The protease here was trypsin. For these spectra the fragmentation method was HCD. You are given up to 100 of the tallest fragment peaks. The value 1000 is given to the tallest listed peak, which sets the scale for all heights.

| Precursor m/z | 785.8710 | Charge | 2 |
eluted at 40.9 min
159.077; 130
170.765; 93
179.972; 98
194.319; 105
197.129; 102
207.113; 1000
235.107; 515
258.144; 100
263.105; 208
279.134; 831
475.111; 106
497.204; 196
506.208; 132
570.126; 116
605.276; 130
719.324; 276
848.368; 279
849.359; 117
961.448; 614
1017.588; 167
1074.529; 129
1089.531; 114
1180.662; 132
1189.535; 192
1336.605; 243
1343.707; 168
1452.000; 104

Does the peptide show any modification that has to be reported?
No.

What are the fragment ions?
y4 = 506.208 | y5 = 605.276 | y6 = 719.324 | y7 = 848.368 | y8 = 961.448 | y9 = 1074.529 | y10 = 1189.535 | y11 = 1336.605 | b2 = 235.107 | b4 = 497.204 | y2-18 = 258.144 | a2 = 207.113

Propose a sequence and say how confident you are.
SFFDILENVDDEK
How sure: 99%

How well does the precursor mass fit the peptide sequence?
Using the theoretical m/z of 785.8672, one obtains an error of +4.8 ppm.